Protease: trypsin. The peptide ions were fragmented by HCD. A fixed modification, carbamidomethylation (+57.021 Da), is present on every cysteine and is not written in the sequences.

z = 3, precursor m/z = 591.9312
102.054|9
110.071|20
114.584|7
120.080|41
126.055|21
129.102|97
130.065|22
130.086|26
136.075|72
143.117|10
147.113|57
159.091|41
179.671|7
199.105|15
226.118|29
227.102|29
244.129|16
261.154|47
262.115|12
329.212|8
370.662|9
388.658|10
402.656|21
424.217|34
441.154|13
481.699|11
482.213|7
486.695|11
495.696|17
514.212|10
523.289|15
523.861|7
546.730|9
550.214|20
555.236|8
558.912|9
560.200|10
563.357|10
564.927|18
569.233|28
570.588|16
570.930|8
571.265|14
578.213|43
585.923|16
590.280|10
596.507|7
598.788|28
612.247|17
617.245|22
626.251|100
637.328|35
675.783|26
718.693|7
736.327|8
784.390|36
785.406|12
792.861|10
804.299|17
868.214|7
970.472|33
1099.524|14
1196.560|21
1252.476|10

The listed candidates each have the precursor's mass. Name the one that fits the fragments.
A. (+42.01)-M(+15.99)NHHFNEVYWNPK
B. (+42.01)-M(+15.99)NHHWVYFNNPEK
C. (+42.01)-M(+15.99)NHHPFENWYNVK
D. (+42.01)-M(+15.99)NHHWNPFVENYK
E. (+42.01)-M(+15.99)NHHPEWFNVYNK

E; (+42.01)-M(+15.99)NHHPEWFNVYNK. b and y ions matched in the spectrum: 6 for A, 7 for B, 9 for C, 8 for D and 19 for E.

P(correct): 99%
What each peak is: 102.054 [imm E] | 110.071 [imm H] | 120.080 [imm F] | 129.102 [y1-H2O] | 130.086 [y1-NH3] | 136.075 [imm Y] | 147.113 [y1] | 159.091 [imm W] | 199.105 [internal-PE-CO] | 227.102 [internal-PE] | 244.129 [y2-NH3] | 261.154 [y2] | 262.115 [internal-FN] | 402.656 [b6++] | 424.217 [y3] | 441.154 [b3] | 486.695 [b7-H2O++] | 495.696 [b7++] | 514.212 [b4-CH4SO] | 523.289 [y4] | 550.214 [a4] | 560.200 [b4-H2O] | 569.233 [b8++] | 578.213 [b4] | 585.923 [precursor-H2O+++] | 590.280 [y9-NH3++] | 598.788 [y9++] | 617.245 [b9-H2O++] | 626.251 [b9++] | 637.328 [y5] | 675.783 [b10++] | 784.390 [y6] | 792.861 [y12++] | 804.299 [b6] | 970.472 [y7] | 1099.524 [y8] | 1196.560 [y9]